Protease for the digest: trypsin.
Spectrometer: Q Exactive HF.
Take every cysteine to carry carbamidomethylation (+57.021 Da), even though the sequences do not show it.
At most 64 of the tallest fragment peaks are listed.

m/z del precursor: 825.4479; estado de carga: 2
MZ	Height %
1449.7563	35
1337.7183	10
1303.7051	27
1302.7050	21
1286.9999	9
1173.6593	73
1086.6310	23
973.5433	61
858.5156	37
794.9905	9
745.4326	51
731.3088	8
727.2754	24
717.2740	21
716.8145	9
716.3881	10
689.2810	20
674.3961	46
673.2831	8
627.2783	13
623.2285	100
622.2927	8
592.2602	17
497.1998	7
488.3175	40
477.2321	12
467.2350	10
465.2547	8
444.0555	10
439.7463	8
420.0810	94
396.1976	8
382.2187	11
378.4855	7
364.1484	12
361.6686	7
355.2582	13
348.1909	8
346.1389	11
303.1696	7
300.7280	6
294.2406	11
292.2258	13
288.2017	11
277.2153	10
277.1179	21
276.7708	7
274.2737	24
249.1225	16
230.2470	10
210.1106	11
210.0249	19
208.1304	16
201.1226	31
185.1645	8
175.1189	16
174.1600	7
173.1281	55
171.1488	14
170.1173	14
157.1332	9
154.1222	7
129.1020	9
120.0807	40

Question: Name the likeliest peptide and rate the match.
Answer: SIFESLDLAWSLLR [confident]

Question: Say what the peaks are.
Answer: 120.0807 -> imm F; 173.1281 -> a2; 175.1189 -> y1; 201.1226 -> b2; 249.1225 -> internal FE-CO; 277.1179 -> internal FE; 288.2017 -> y2; 346.1389 -> internal FES-H2O; 348.1909 -> b3; 364.1484 -> internal FES; 477.2321 -> b4; 488.3175 -> y4; 674.3961 -> y5; 716.3881 -> y12-H2O²⁺; 745.4326 -> y6; 858.5156 -> y7; 973.5433 -> y8; 1086.6310 -> y9; 1173.6593 -> y10; 1302.7050 -> y11; 1303.7051 -> y11+i; 1449.7563 -> y12